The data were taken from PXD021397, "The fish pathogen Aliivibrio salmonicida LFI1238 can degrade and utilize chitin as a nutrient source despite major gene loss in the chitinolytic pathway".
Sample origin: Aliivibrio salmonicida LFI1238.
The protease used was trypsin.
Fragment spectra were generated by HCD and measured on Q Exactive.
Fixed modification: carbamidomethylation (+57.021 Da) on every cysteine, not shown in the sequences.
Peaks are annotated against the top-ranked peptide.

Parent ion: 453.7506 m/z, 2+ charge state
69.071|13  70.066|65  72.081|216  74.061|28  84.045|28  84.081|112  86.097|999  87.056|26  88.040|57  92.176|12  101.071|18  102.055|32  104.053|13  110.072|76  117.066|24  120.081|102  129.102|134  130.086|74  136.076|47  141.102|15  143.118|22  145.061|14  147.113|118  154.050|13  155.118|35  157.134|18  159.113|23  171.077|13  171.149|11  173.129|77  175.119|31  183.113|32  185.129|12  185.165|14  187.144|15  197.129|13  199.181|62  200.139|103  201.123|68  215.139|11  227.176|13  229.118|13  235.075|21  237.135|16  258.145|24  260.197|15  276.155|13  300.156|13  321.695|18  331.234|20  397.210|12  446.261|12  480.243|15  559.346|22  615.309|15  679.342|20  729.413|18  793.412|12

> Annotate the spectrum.
84.081: immonium K-NH3
86.097: immonium L/I
88.040: immonium D
104.053: immonium M
129.102: y1-H2O
130.086: y1-NH3
147.113: y1
157.134: internal AI-CO
173.129: a2
183.113: b2-H2O
185.129: internal AI
201.123: b2
229.118: internal LD
235.075: internal SM[Oxidation]
260.197: y2
300.156: internal LDA
331.234: y3
397.210: y7^2
446.261: y4
559.346: y5
729.413: y7-CH4SO
793.412: y7

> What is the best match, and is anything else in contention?
LSM[Oxidation]LDAIK - very high

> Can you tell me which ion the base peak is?
The ion at m/z 86.097 is immonium L/I, corresponding to the immonium ion of leucine or isoleucine.

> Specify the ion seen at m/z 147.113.
The peak at m/z 147.113 is y1: the last residue (K), charge 1+.